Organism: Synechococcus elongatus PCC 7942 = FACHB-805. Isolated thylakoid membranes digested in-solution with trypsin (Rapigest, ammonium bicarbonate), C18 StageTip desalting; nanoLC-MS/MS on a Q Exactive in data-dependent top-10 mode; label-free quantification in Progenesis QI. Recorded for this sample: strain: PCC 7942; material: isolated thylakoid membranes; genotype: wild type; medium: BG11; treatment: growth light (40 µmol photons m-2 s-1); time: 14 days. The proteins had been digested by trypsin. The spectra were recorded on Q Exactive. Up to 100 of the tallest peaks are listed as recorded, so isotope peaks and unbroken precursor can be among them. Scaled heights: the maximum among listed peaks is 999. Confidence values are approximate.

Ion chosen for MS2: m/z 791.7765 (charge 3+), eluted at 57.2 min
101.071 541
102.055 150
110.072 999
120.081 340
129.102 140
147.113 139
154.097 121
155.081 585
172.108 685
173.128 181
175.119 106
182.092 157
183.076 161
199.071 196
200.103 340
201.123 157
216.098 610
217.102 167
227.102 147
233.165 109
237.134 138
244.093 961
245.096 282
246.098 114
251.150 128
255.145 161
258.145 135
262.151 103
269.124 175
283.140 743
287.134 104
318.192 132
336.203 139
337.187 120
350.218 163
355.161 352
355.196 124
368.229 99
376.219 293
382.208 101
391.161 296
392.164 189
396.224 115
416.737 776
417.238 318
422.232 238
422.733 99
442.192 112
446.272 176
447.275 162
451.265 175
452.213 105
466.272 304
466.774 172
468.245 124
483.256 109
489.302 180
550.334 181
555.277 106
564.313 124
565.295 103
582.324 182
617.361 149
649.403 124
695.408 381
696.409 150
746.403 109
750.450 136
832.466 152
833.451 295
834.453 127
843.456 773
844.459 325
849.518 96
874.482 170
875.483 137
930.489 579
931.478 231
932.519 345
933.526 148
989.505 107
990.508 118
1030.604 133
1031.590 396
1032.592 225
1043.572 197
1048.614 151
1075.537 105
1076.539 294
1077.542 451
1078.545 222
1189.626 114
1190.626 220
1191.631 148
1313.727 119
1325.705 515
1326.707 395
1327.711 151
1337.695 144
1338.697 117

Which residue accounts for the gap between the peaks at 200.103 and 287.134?
The gap amounts to 87.031; the matching residue is serine (S) at residue mass 87.032.

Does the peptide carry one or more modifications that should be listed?
No, there is none to report.

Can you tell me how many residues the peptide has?
It has 22 residues.

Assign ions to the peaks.
* 147.113 = y1+
* 376.219 = y3+
* 489.302 = y4+
* 617.361 = y5+
* 746.403 = y6+
* 843.456 = y7+
* 422.232 = y7++
* 930.489 = y8+
* 1043.572 = y9+
* 1325.705 = y12+
* 200.103 = b2+
* 287.134 = b3+
* 1048.614 = b10+
* 129.102 = y1-H2O+
* 258.145 = y2-NH3+
* 182.092 = b2-H2O+
* 183.076 = b2-NH3+
* 269.124 = b3-H2O+
* 382.208 = b4-H2O+
* 582.324 = b6-H2O+
* 695.408 = b7-H2O+
* 832.466 = b8-H2O+
* 833.451 = b8-NH3+
* 416.737 = b8-H2O++
* 932.519 = b9-NH3+
* 466.272 = b9-H2O++
* 1030.604 = b10-H2O+
* 1031.590 = b10-NH3+
* 1313.727 = b13-NH3+
* 101.071 = a1+
* 172.108 = a2+
* 155.081 = int PG
* 173.128 = int SI-CO
* 201.123 = int SI
* 227.102 = int PE
* 237.134 = int HV
* 251.150 = int LH
* 283.140 = int PGQ
* 336.203 = int HVV
* 350.218 = int LHV
* 355.161 = int PEQ
* 396.224 = int PGQI
* 442.192 = int SPEQ
* 451.265 = int SILH
* 468.245 = int PEQL
* 483.256 = int PGQIS
* 102.055 = imm. E
* 110.072 = imm. H
* 417.238 = b8-H2O++ iso1
* 422.733 = y7++ iso1
* 466.774 = b9-H2O++ iso1
* 696.409 = b7-H2O+ iso1
* 834.453 = b8-NH3+ iso1
* 844.459 = y7+ iso1
* 933.526 = b9-NH3+ iso1
* 1032.592 = b10-NH3+ iso1
* 1326.707 = y12+ iso1
* 1327.711 = y12+ iso2

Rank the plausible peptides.
QASISILHVVPGQISPEQLTQK (prob. 99%)